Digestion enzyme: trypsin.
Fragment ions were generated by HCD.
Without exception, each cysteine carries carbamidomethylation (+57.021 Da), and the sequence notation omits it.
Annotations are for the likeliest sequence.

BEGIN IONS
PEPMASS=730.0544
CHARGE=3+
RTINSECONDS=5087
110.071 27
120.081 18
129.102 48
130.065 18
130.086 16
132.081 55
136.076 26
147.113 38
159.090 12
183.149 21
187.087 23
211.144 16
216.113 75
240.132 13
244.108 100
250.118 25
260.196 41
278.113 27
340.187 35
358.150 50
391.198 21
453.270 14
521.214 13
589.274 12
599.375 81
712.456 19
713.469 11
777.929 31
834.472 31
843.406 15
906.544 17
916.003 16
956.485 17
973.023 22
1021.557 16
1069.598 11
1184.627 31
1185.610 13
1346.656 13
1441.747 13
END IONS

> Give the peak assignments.
147.113 = y1; 260.196 = y2; 599.375 = y5; 712.456 = y6; 906.544 = y8; 1021.557 = y9; 1184.627 = y10; 777.929 = y13++; 834.472 = y14++; 916.003 = y15++; 973.023 = y16++; 244.108 = b2; 358.150 = b3; 521.214 = b4; 129.102 = y1-H2O; 130.086 = y1-NH3; 216.113 = a2; 183.149 = int. LP-CO; 211.144 = int. LP; 250.118 = int. NY-CO; 278.113 = int. NY; 340.187 = int. PIE; 391.198 = int. NYI; 453.270 = int. LPIE; 110.071 = imm. H; 136.076 = imm. Y; 159.090 = imm. W

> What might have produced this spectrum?
GWNYILEKYDGHLPIEIK
Confidence: almost certain

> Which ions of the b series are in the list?
b2, b3 and b4.

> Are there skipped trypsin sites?
It contains 1, located after K8.

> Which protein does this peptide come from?
Nicotinamide phosphoribosyltransferase (NAMPT, P43490), residues 100 to 117.

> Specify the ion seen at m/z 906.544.
m/z 906.544 is assigned as y8, that is, the last 8 residues (GHLPIEIK), charge 1+.